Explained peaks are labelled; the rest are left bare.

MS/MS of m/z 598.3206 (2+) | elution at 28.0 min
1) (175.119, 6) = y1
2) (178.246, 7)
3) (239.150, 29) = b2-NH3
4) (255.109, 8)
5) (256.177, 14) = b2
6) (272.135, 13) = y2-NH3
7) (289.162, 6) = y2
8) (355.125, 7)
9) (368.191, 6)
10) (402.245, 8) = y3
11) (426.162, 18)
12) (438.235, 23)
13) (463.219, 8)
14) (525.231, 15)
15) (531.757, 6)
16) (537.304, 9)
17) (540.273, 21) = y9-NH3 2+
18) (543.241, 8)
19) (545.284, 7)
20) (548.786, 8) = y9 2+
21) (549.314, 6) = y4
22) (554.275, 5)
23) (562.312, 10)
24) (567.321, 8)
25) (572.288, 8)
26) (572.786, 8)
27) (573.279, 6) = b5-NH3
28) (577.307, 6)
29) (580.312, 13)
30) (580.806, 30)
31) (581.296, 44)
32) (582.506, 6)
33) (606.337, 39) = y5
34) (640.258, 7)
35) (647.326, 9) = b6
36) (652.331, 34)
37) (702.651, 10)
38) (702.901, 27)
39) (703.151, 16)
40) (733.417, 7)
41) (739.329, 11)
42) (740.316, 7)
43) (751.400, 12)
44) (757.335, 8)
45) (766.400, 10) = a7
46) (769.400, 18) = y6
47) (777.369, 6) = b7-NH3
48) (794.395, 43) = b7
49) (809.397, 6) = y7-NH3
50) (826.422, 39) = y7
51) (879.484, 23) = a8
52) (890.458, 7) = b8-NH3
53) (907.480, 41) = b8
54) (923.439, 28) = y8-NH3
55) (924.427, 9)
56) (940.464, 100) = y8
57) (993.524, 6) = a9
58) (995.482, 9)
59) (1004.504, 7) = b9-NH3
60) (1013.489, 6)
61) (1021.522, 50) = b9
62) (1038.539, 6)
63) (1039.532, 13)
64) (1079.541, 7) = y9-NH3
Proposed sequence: VRNGYGFINR
Estimated probability: 99%
Other contenders: -
Mods: none | Formula: C53H82N18O14 | Monoisotopic mass: 1194.6258 Da | Precursor error: +0.7 ppm | Share of listed intensity explained: 56% | Cleavages seen: 9 of 9 | Neutral mass: 1194.627 Da | Residues the ladder does not order: none

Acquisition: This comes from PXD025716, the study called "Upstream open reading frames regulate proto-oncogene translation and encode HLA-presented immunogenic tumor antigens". The sample comes from Homo sapiens. Sample details: material: CD34-enriched hematopoietic progenitor cells from mobilized blood; clinical group: benign (no hematological malignancy); extract: HLA class I peptides (W6/32 immunoaffinity); method: nano-LC-MS/MS, Orbitrap Fusion Lumos, CID, positive. Note that the peptides were measured with no protease digestion. Spectra were acquired by CID fragmentation.